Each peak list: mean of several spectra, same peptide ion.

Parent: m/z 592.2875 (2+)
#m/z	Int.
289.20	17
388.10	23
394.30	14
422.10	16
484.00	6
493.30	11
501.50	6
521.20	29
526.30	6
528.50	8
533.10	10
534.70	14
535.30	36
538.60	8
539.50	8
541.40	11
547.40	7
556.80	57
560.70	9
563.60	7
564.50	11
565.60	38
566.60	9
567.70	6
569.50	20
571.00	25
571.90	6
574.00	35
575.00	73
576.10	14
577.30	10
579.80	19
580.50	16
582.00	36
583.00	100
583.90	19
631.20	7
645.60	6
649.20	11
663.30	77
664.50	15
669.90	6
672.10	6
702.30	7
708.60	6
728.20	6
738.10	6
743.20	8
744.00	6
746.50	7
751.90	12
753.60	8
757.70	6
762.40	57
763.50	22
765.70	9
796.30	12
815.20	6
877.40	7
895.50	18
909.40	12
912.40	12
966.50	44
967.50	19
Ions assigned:
mz,ion
289.20,y2
388.10,y3
422.10,b4
521.20,b5
535.30,y4
583.00,precursor-H2O²⁺
631.20,b6-H2O
649.20,b6
663.30,y5
762.40,y6
763.50,y6 M+1
796.30,b7
877.40,b8-H2O
895.50,b8
909.40,y7
966.50,y8
967.50,y8 M+1
Candidates, best first:
#1 GC(cam)GFVQFVNR, 99%
Mods: carbamidomethylation on C2
Chemical formula: C52H78N16O14S
Share of listed intensity explained: 44%
Source protein: Uncharacterized RNA-binding protein C23E6.01c (SPBC23E6.01c, O60176)
Order not shown by the fragments: G1-C2, N9-R10

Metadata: The sample under study is from Schizosaccharomyces pombe. For these spectra the fragmentation method was CID. Fragment tolerance: 0.5 m/z.